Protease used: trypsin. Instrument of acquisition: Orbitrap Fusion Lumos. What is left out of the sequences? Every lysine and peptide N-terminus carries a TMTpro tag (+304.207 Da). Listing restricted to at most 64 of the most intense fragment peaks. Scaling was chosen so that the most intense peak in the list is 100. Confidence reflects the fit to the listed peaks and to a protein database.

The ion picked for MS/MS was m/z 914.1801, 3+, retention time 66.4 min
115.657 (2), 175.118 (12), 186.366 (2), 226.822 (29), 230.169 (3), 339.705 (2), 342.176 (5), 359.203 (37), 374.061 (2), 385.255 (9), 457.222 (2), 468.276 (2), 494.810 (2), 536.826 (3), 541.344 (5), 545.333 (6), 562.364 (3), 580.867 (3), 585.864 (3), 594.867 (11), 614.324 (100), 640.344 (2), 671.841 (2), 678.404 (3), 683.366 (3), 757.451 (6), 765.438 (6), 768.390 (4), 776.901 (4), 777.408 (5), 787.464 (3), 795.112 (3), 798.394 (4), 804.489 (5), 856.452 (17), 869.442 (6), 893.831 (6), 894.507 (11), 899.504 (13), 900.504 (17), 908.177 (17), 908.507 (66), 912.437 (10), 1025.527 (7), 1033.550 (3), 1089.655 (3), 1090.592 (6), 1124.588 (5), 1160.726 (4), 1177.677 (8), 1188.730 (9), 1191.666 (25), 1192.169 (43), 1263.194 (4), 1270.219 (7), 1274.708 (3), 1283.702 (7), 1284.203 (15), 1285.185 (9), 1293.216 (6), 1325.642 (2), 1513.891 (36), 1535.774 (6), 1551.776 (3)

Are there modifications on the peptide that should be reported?
None.

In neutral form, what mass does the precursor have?
The m/z less the proton mass (1.00728), all multiplied by 3, is 2739.518 Da.

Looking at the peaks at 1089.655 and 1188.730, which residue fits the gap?
Observed difference: 99.075. Matching residue: valine (V). Residue mass: 99.068.

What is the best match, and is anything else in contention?
TRLEIATVPLDSGARPTLGEPSR
How sure: 99%

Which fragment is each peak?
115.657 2 n/a
175.118 12 y1+
186.366 2 n/a
226.822 29 n/a
230.169 3 n/a
339.705 2 n/a
342.176 5 y3-NH3+
359.203 37 y3+
374.061 2 n/a
385.255 9 n/a
457.222 2 n/a
468.276 2 n/a
494.810 2 b6++
536.826 3 b7-NH3++
541.344 5 n/a
545.333 6 b7++
562.364 3 b2+
580.867 3 n/a
585.864 3 b8-H2O++
594.867 11 b8++
614.324 100 y12++
640.344 2 y6-H2O+
671.841 2 y13++
678.404 3 n/a
683.366 3 n/a
757.451 6 b11++
765.438 6 n/a
768.390 4 y15-NH3++
776.901 4 y15++
777.408 5 y15++ isotope
787.464 3 b4-NH3+
795.112 3 n/a
798.394 4 n/a
804.489 5 b4+
856.452 17 y8+
869.442 6 n/a
893.831 6 n/a
894.507 11 n/a
899.504 13 n/a
900.504 17 n/a
908.177 17 precursor-H2O+++
908.507 66 precursor-NH3+++
912.437 10 n/a
1025.527 7 n/a
1033.550 3 y20++
1089.655 3 b7+
1090.592 6 n/a
1124.588 5 n/a
1160.726 4 a8+
1177.677 8 n/a
1188.730 9 b8+
1191.666 25 b20++
1192.169 43 b20++ isotope
1263.194 4 n/a
1270.219 7 n/a
1274.708 3 b22-H2O++
1283.702 7 b22++
1284.203 15 b22++ isotope
1285.185 9 n/a
1293.216 6 n/a
1325.642 2 y13-NH3+
1513.891 36 b11+
1535.774 6 y15-NH3+
1551.776 3 n/a

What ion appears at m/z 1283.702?
The signal at m/z 1283.702 corresponds to b22++, namely the first 22 residues (TRLEIATVPLDSGARPTLGEPS), charge 2+.

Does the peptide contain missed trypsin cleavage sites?
1 left uncut: after R2.

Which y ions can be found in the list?
y1, y3, y8, y12, y13, y15 and y20.

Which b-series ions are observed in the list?
b2, b4, b6, b7, b8, b11, b20 and b22.